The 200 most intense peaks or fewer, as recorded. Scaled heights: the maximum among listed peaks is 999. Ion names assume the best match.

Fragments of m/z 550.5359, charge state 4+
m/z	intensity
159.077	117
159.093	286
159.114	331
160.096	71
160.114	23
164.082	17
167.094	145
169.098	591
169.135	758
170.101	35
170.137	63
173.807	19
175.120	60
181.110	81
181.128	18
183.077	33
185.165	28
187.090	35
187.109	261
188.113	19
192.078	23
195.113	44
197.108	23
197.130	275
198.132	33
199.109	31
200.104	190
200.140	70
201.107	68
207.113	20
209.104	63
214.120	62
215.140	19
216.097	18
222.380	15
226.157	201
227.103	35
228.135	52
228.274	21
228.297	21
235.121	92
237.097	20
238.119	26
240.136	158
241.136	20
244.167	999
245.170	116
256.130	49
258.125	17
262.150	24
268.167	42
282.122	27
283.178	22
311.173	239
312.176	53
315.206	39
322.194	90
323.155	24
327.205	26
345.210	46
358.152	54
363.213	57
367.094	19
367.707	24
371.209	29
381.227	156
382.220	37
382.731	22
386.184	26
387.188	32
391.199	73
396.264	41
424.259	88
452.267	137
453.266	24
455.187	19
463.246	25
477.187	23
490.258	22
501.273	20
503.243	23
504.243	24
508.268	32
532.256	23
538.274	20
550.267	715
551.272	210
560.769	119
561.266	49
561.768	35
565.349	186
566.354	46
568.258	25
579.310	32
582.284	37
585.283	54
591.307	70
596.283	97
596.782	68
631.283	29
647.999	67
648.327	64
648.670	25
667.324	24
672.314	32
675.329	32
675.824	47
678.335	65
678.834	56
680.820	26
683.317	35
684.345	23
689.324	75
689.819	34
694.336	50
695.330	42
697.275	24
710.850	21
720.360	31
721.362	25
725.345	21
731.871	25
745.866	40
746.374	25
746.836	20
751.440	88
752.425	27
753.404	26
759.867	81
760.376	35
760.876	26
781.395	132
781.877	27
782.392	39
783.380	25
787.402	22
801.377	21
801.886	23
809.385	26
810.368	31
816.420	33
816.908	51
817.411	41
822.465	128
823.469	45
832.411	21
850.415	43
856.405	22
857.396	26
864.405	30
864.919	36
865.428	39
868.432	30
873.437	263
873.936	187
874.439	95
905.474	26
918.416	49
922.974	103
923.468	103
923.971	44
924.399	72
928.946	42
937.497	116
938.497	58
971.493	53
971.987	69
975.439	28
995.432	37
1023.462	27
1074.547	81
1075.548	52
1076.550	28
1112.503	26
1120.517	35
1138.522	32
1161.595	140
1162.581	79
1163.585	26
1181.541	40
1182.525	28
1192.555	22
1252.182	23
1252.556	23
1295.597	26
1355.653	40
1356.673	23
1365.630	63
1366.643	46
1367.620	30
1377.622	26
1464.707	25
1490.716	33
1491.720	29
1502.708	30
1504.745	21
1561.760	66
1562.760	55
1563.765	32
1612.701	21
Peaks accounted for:
244.167 y2
381.227 y3
452.267 y4
565.349 y5
283.178 y5++
751.440 y6
822.465 y7
937.497 y8
1074.547 y9
1161.595 y10
1355.653 y11
678.335 y11++
759.867 y12++
816.420 y13++
873.437 y14++
922.974 y15++
971.493 y16++
647.999 y16+++
187.109 b2
689.324 b12++
226.157 y2-H2O
367.707 y6-NH3++
864.919 y14-NH3++
169.098 b2-H2O
240.136 b3-H2O
680.820 b12-NH3++
809.385 b14-NH3++
159.114 a2
159.077 int SA
169.135 int PV-CO
181.110 int AH-CO
197.130 int PV
200.140 int NL-CO
209.104 int AH
214.120 int VN
228.135 int NL
235.121 int HP
238.119 int SAP-H2O
256.130 int SAP
258.125 int AW
268.167 int APV
282.122 int H[+57.0215]S
311.173 int PVN
327.205 int VNL
358.152 int YH[+57.0215]
371.209 int AWL
391.199 int NLY
424.259 int PVNL
508.268 int WLAH
585.283 int NLYH[+57.0215]
159.093 imm W
160.096 imm W isotope
170.101 b2-H2O isotope
170.137 int PV-CO isotope
188.113 b2 isotope
198.132 int PV isotope
245.170 y2 isotope
312.176 int PVN isotope
566.354 y5 isotope
678.834 y11++ isotope
760.376 y12++ isotope
760.876 y12++ 2nd isotope
823.469 y7 isotope
865.428 y14-NH3++ isotope
873.936 y14++ isotope
874.439 y14++ 2nd isotope
923.468 y15++ isotope
923.971 y15++ 2nd isotope
938.497 y8 isotope
971.987 y16++ isotope
1075.548 y9 isotope
1076.550 y9 2nd isotope
Potential peptides: {"VSAPVNLYH[+57.0215]SHDAWLAHPK": "85%", "something else": "15%"}
Mods: carbamidomethylation on H9
Formula: C101H147N29O27
Error: +5.6 ppm
Share of listed intensity explained: 60%
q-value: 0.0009
Source protein: Egg-specific protein (693022, Q17219)
Neutral mass: 2198.114 Da
Order not fixed by the main ion series: V1-S2, P18-K19

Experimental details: The sample material stems from Bombyx mori. Sample conditions: material: whole animal; time: egg, freshly laid (white); stage: egg. The peptides result from digestion with trypsin. MS instrument: Orbitrap Exploris 480 | fragmentation: HCD.